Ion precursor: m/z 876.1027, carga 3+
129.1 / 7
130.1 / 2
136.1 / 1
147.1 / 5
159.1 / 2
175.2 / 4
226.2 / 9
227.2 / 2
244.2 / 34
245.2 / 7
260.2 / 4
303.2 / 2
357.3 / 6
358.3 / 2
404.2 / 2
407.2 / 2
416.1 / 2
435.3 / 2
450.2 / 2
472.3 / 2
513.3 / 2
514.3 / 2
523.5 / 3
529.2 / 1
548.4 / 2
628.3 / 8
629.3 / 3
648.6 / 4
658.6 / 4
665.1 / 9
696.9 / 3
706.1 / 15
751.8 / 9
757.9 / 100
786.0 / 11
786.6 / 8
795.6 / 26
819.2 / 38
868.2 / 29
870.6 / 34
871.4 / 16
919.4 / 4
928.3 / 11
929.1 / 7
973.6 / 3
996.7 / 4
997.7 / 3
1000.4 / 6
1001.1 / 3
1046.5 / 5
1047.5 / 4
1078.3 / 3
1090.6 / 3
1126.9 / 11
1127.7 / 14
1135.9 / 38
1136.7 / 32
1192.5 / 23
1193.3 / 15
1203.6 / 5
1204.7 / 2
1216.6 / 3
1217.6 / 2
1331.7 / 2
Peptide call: QRVEDFNRHLDTLTEHYDIPK (99%)
PTMs: none | Elemental formula: C115H176N34O37 | Theoretical neutral mass: 2625.2936 Da | Precursor mass error: -2.8 ppm | Explained intensity: 33% | Bond coverage: 11 of 20 | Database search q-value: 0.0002 | Protein match: Protein FAM32A (Fam32a, Q9CR80) | Location: 87-107 | Organism: Mus musculus | Measured neutral mass: 2625.286 Da
Interpreted peaks:
129.1 / 7 = y1-H2O
130.1 / 2 = n/a
136.1 / 1 = Imm-Y
147.1 / 5 = y1
159.1 / 2 = n/a
175.2 / 4 = n/a
226.2 / 9 = y2-H2O
227.2 / 2 = n/a
244.2 / 34 = y2
245.2 / 7 = n/a
260.2 / 4 = n/a
303.2 / 2 = n/a
357.3 / 6 = y3
358.3 / 2 = y3 isotope
404.2 / 2 = n/a
407.2 / 2 = n/a
416.1 / 2 = n/a
435.3 / 2 = n/a
450.2 / 2 = n/a
472.3 / 2 = y4
513.3 / 2 = b4
514.3 / 2 = n/a
523.5 / 3 = b8++
529.2 / 1 = n/a
548.4 / 2 = n/a
628.3 / 8 = b5
629.3 / 3 = b5 isotope
648.6 / 4 = b10++
658.6 / 4 = n/a
665.1 / 9 = b16+++
696.9 / 3 = b11-H2O++
706.1 / 15 = b11++
751.8 / 9 = n/a
757.9 / 100 = n/a
786.0 / 11 = n/a
786.6 / 8 = n/a
795.6 / 26 = n/a
819.2 / 38 = n/a
868.2 / 29 = n/a
870.6 / 34 = n/a
871.4 / 16 = n/a
919.4 / 4 = n/a
928.3 / 11 = b15++
929.1 / 7 = n/a
973.6 / 3 = n/a
996.7 / 4 = b16++
997.7 / 3 = n/a
1000.4 / 6 = n/a
1001.1 / 3 = n/a
1046.5 / 5 = n/a
1047.5 / 4 = n/a
1078.3 / 3 = b17++
1090.6 / 3 = n/a
1126.9 / 11 = b18-H2O++ or b18-NH3++
1127.7 / 14 = n/a
1135.9 / 38 = b18++
1136.7 / 32 = n/a
1192.5 / 23 = b19++
1193.3 / 15 = n/a
1203.6 / 5 = n/a
1204.7 / 2 = n/a
1216.6 / 3 = y10
1217.6 / 2 = y10 isotope
1331.7 / 2 = y11

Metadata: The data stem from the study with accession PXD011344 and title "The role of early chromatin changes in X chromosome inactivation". The sample is from Mus musculus. Experimental condition: strain: TX1072 female embryonic stem cell line or derived clone; material: embryonic stem cell nuclear extract; extract: anti-FLAG immunoprecipitation, on-bead digest. Digested with trypsin. Mass spectrometer: Orbitrap Fusion. Fragmentation method: HCD. Expect fragment mass errors of up to 0.5 m/z.